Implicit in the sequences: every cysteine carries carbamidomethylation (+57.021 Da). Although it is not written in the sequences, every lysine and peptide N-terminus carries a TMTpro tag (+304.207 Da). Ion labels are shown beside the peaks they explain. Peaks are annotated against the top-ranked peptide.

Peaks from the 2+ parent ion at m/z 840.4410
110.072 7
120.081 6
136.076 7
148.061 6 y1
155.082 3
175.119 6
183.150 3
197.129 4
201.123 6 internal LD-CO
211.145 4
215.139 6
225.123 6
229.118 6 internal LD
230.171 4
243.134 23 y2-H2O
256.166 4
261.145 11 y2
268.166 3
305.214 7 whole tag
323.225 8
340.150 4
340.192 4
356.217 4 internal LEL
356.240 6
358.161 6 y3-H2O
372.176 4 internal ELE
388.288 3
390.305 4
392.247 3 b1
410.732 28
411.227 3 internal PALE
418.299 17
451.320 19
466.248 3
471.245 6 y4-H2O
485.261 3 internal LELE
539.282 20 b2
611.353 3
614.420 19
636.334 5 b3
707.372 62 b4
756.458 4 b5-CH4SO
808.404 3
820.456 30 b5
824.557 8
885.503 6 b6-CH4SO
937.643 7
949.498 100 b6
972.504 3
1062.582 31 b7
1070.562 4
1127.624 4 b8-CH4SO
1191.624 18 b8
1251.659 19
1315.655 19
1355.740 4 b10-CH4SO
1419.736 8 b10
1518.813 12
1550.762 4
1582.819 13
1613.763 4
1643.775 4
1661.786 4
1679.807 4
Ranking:
1. SM[Oxidation]PALELELDLE, probability 99%
Modifications: oxidation on M2
Elemental formula: C67[13C]7H123N13[15N]2O26S
Precursor mass error: +0.9 ppm
Intensity explained: 57%
Cleavages seen: 10 of 11
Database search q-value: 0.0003
Organism: Python bivittatus

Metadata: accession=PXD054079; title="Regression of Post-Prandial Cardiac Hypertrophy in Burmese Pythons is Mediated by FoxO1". The sample analysed here came from Python bivittatus. Experimental condition: material: heart ventricle tissue; mixed: pooled feeding timepoints (TMT multiplex). Digestion was done with trypsin. Run on Q Exactive HF-X. Peaks come from MaxQuant's processed lists, in which most multiply charged fragments are given as 1+.